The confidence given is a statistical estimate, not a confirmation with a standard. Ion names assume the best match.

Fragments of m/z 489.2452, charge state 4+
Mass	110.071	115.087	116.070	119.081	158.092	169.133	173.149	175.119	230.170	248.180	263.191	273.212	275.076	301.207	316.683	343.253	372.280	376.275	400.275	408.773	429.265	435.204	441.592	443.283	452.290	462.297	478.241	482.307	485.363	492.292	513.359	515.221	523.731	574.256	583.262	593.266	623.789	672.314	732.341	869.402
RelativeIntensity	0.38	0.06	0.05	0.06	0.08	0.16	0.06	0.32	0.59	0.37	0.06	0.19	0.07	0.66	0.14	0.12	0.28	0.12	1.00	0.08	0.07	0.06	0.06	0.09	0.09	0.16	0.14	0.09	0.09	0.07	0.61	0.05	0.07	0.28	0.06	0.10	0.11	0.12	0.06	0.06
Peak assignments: 400.275 -> b2; 301.207 -> b1; 513.359 -> b3; 230.170 -> intact tag; 110.071 -> immonium H; 175.119 -> y1; 372.280 -> a2; 574.256 -> y9-H3PO4(2+); 273.212 -> a1; 478.241 -> y4-H3PO4; 672.314 -> y11-H3PO4(2+); 623.789 -> y10-H3PO4(2+); 593.266 -> y5-H3PO4; 485.363 -> a3; 158.092 -> y1-NH3; 523.731 -> y8-H3PO4(2+)
Shortlist:
#1 (+229.16)-AVLPVTC(+57.02)HRDSFS(+79.97)R	more likely than not
#2 (+229.16)-AVLPVTC(+57.02)HRDS(+79.97)FSR	less likely
Source protein: Dedicator of cytokinesis protein 7 (DOCK7, Q96N67) | Location: 2119-2132 | Neutral mass: 1952.952 Da

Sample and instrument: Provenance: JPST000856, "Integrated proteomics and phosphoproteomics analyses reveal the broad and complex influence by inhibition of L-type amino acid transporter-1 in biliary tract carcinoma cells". Biological source: Homo sapiens. Experimental condition: strain: HuCCT1; material: biliary tract cancer cells; extract: IMAC phosphopeptide enrichment. Digestion protease: trypsin. Mass spectrometer used: Q Exactive.